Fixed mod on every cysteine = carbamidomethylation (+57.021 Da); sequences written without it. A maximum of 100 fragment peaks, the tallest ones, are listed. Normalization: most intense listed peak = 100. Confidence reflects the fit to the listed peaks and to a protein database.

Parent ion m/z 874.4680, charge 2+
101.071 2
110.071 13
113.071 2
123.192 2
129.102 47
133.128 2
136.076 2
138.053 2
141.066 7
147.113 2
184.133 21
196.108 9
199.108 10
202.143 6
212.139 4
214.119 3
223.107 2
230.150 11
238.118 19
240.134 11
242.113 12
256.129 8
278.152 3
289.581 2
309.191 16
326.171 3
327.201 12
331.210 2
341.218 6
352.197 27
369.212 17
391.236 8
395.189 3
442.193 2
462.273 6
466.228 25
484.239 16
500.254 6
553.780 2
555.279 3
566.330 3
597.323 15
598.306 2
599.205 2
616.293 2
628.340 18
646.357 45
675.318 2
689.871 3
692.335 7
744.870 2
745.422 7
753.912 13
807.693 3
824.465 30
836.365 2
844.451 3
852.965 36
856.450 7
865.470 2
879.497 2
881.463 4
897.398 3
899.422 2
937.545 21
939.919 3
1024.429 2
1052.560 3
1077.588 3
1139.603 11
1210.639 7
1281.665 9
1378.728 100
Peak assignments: 1378.728 is y14; 824.465 is y8; 352.197 is b3-H2O; 937.545 is y9; 628.340 is y6; 309.191 is TKP-H2O internal; 753.912 is y15++; 242.113 is b2; 327.201 is TKP internal; 240.134 is PAA internal; 1139.603 is y11; 1281.665 is y13; 1210.639 is y12; 141.066 is b1; 689.871 is y14++; 555.279 is PAASDL internal; 326.171 is DLP internal; 1052.560 is y10; 214.119 is a2; 331.210 is y3; 442.193 is PAASD internal; 113.071 is a1; 865.470 is precursor-H2O++
Interpretation: [Carbamyl]-PTKPAASDLPVPAEGVR (99%)
Modified residues: carbamylation on the N-terminus; Formula: C76H126N22O25; Monoisotopic mass: 1746.9264 Da; Precursor error: -2.9 ppm; Matched intensity: 44%; Bond coverage: 11 of 16; Protein: Caldesmon (CALD1, Q05682); Taxon: Homo sapiens; Order taken from the database: P10-V11, P12-E14, G15-R17

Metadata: Origin (species): Homo sapiens. Experimental condition: material: cultured cells; method: SILAC triplex (light, medium, heavy), Q Exactive HCD DDA; mixed cell types: embryonic stem cells, embryonic stem cell-derived MSC, bone marrow-derived MSC; extract: chromatin-bound protein fraction; fraction: 7. Peptides were generated by digestion with trypsin. Fragmentation was done with HCD.